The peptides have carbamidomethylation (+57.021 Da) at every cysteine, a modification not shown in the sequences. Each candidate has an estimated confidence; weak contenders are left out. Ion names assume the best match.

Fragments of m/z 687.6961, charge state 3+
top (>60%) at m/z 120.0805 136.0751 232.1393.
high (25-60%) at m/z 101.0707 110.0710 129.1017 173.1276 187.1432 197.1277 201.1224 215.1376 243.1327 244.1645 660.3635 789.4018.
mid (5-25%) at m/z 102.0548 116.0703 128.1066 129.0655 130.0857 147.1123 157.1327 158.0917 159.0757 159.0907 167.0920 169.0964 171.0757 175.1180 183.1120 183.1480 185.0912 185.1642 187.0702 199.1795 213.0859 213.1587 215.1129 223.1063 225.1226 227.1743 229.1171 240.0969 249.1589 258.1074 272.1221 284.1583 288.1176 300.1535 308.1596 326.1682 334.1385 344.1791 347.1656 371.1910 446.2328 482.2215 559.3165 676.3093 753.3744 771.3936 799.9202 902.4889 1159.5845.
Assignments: 232.1393: y2 | 789.4018: b8 | 173.1276: a2 | 660.3635: y6 | 201.1224: b2 | 101.0707: imm(Q) | 175.1180: y1 | 446.2328: y4 | 158.0917: y1-NH3 | 183.1120: b2-H2O | 288.1176: TAD internal | 102.0548: imm(E) | 347.1656: y3 | 215.1129: y2-NH3 | 559.3165: y5 | 676.3093: b7 | 272.1221: VDG internal | 326.1682: LET-H2O internal | 371.1910: b4-H2O | 344.1791: LET internal | 1159.5845: b11 | 300.1535: ADI internal | 284.1583: b3-H2O
Candidates, best first: {"VTTSTADILEQLETIVDGR": "99%"}
Intensity explained: 39%
Bond coverage: 10 of 18
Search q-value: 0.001
Protein: Bm2764 (Bm2764, A0A0I9NAT9)
Protein's organism: Brugia malayi
Residues whose order the peaks leave open: V1-T2, T3-D7, L9-Q11, L12-E13

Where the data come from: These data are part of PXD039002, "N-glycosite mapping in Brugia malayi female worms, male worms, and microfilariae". The sample material stems from Brugia malayi. The sample: material: microfilariae; time: microfilariae; treatment: PNGase F deglycosylation in 18O water; extract: total tryptic peptides (no enrichment). The proteins underwent trypsin digestion. Fragmentation was carried out by HCD, with Q Exactive as the instrument.